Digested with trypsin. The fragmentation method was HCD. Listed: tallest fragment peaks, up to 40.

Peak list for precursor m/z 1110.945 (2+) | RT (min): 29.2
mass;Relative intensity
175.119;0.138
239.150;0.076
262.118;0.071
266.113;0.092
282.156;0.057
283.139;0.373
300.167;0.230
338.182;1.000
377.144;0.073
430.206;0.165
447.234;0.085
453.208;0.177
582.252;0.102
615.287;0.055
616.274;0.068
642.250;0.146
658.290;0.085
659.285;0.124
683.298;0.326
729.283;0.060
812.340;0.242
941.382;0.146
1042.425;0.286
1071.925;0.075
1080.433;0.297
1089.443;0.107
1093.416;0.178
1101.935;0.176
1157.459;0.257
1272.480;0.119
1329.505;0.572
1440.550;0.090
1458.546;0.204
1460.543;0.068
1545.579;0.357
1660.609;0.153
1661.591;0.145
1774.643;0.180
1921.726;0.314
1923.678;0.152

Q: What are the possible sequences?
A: (carb)-QKFNDSEGDDTEETEDYR - 0.90 / QK(carb)FNDSEGDDTEETEDYR - 0.10

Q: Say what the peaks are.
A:
- y1, 175.119
- int(FN), 262.118
- b2-H2O, 282.156
- b2-NH3, 283.139
- b2, 300.167
- y2, 338.182
- int(FND), 377.144
- b3-NH3, 430.206
- b3, 447.234
- y3, 453.208
- y4, 582.252
- b5-H2O, 658.290
- y5, 683.298
- y6, 812.340
- y7, 941.382
- y8, 1042.425
- precursor-H2O++, 1101.935
- y9, 1157.459
- y10, 1272.480
- y11, 1329.505
- y12-H2O, 1440.550
- y12, 1458.546
- y13, 1545.579
- y14, 1660.609
- y15, 1774.643
- y16, 1921.726

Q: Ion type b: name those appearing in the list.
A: b2 and b3.

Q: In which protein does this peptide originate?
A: Bcl-2-associated transcription factor 1 (BCLAF1, Q9NYF8), residues 392 to 409.

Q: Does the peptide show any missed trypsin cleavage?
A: 1; cleavage was missed after K2.

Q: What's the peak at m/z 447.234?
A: The signal at m/z 447.234 corresponds to b3, namely the first 3 residues (QKF), charge 1+.